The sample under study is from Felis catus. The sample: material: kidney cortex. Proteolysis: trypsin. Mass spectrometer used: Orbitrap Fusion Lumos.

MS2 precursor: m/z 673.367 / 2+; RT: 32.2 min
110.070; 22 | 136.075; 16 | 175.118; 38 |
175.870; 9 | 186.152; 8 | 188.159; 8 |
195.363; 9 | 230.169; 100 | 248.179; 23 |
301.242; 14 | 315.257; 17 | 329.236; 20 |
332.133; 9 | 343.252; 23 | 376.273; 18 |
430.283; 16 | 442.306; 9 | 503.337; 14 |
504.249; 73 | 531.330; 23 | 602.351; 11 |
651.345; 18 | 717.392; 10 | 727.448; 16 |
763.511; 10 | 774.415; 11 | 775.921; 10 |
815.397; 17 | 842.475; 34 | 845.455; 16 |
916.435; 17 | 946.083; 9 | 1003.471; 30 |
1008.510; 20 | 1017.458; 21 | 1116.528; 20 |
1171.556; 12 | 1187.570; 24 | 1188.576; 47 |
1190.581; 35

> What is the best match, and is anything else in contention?
[TMT6plex]-ISTPVDTNNR, 0.99

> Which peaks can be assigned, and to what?
175.12 = y1 | 230.17 = intact tag | 315.26 = a1 | 343.25 = b1 | 430.28 = b2 | 503.34 = a3 | 504.25 = y4 | 531.33 = b3 | 727.45 = b5 | 815.40 = y7 | 842.48 = b6 | 916.44 = y8 | 1003.47 = y9